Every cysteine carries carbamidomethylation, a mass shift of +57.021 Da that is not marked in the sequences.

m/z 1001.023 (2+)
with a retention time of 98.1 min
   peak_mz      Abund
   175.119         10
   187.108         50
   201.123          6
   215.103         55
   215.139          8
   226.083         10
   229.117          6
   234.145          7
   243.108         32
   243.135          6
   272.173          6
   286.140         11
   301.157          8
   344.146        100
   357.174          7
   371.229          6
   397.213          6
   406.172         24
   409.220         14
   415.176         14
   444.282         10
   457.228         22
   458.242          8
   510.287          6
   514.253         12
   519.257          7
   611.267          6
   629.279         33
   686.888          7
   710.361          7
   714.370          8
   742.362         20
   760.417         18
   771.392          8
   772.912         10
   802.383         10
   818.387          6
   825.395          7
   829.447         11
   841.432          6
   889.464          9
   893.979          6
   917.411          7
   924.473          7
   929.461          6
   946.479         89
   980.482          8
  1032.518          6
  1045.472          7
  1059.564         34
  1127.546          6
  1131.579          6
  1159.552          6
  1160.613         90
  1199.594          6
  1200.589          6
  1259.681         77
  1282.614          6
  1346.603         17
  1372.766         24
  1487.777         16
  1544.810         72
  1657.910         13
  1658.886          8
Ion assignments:
187.108: a2
201.123: int VT
215.103: b2
215.139: int TI
229.117: int VE
234.145: y2
243.135: int EI
286.140: int IGD
344.146: b3
371.229: int VTIG
444.282: y4
457.228: b4
514.253: b5
611.267: b6-H2O
629.279: b6
686.888: y12 2+
714.370: a7
742.362: b7
760.417: y6
772.912: y14 2+
829.447: y15 2+
841.432: b8
889.464: y7
893.979: y16 2+
924.473: b9-H2O
929.461: y8-NH3
946.479: y8
1059.564: y9
1160.613: y10
1259.681: y11
1372.766: y12
1487.777: y13
1544.810: y14
1657.910: y15
Match: DVEIGDIVTIGECRPLSK
Estimated probability: 99%
Modified residues: only the fixed ones | Formula: C85H145N23O30S | Theoretical neutral mass: 2000.0248 Da | Cleavages seen: 13 of 17 | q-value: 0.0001 | Observed mass: 2000.031 Da | Stretches of unproven order: D1-V2, C13-R14, P15-L16, S17-K18

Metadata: The sample was obtained from Bombyx mori. Experimental condition: material: whole animal; time: egg, freshly laid (white); stage: egg. Proteins were proteolysed with trypsin. Note that the data were acquired on Orbitrap Exploris 480 with HCD fragmentation.